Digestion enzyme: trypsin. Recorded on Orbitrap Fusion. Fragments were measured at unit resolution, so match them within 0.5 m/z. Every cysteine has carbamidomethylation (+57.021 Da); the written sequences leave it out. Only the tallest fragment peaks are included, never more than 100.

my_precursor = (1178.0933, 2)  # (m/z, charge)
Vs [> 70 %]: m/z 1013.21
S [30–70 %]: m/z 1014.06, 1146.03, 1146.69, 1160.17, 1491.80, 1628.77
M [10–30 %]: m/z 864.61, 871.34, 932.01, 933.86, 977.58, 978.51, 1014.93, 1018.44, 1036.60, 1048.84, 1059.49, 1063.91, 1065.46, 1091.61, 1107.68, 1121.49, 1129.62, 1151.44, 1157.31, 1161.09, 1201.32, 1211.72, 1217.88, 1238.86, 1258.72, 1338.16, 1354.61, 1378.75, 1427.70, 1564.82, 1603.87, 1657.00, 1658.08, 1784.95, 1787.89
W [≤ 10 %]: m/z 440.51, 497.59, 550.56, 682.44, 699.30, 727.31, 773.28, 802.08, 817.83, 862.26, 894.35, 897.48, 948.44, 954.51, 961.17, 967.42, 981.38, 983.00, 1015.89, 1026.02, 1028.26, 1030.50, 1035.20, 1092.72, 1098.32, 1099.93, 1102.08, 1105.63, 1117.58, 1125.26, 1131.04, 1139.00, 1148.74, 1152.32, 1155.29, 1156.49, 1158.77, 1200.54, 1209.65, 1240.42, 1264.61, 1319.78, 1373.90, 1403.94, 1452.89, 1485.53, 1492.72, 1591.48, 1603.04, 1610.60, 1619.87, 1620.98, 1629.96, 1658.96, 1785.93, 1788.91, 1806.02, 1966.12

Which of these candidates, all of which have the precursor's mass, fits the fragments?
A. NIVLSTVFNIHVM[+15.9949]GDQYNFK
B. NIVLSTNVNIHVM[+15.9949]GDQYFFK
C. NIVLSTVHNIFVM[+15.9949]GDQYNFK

Candidate C, NIVLSTVHNIFVM[+15.9949]GDQYNFK. Matched b and y ions: 15 for A, 4 for B and 18 for C.

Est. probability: 0.99
Assignments: [(440.51, "b4"), (682.44, "y5-NH3"), (699.30, "y5"), (727.31, "b7"), (864.61, "b8"), (871.34, "y7"), (978.51, "b9"), (1018.44, "y8"), (1091.61, "b10"), (1092.72, "b10 isotope"), (1117.58, "y9"), (1121.49, "y19++"), (1238.86, "b11"), (1264.61, "y10"), (1319.78, "b12-H2O"), (1491.80, "y12"), (1492.72, "y12 isotope"), (1628.77, "y13"), (1629.96, "y13 isotope"), (1657.00, "b15"), (1658.08, "b15 isotope"), (1784.95, "b16"), (1785.93, "b16 isotope")]